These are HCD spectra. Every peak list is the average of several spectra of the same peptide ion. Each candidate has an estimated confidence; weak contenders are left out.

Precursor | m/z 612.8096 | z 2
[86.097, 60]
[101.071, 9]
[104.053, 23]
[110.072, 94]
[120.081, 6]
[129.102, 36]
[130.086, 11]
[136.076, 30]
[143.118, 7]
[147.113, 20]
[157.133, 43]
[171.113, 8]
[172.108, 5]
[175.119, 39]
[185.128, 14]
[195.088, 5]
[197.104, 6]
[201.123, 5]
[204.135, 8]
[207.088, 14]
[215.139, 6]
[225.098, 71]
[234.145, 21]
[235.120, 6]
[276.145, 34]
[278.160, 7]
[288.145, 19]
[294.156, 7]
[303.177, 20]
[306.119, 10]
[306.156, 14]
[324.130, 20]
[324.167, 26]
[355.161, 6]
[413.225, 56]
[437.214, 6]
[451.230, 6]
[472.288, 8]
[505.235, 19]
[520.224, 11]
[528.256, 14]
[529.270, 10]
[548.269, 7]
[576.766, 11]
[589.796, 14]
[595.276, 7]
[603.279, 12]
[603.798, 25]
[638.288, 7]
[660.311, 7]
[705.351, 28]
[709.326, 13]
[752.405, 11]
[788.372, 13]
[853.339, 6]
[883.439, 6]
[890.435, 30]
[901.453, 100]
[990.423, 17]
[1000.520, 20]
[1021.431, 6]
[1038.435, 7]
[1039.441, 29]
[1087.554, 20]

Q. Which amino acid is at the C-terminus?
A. Arginine [R].

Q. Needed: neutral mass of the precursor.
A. 1223.605 Da; that is (m/z − 1.00728) times 2.

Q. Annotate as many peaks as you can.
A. 175.119 -> y1, 413.225 -> y3, 528.256 -> y4, 901.453 -> y7, 451.230 -> y7^2, 1000.520 -> y8, 1087.554 -> y9, 225.098 -> b2, 324.167 -> b3, 883.439 -> y7-H2O, 207.088 -> b2-H2O, 306.156 -> b3-H2O, 197.104 -> a2, 603.798 -> parent-H2O^2, 86.097 -> imm(L/I), 110.072 -> imm(H), 136.076 -> imm(Y)

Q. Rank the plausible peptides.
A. HSVPYIN[Deamidated]THR (99%)

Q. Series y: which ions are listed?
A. y1, y3, y4, y7, y8 and y9.